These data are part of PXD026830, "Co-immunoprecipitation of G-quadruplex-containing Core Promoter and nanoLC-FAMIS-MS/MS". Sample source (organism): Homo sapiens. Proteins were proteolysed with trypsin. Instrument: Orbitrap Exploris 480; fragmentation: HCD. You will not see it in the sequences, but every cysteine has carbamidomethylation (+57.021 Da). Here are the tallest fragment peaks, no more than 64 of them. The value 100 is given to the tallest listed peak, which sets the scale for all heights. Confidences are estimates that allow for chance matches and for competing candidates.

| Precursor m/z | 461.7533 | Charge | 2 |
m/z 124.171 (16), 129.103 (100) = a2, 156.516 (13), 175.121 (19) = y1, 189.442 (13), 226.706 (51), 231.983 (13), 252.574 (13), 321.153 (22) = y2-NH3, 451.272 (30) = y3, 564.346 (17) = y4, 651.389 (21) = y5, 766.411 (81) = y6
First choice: GVDSLLYR - very strong
Modifications: none; Chemical formula: C41H67N11O13; Explained intensity: 71%; Protein match: FLYWCH-type zinc finger-containing protein 1 (FLYWCH1, Q4VC44); Position in protein: 368-375; Observed mass: 921.492 Da; Residues the ladder does not order: G1-V2, L6-Y7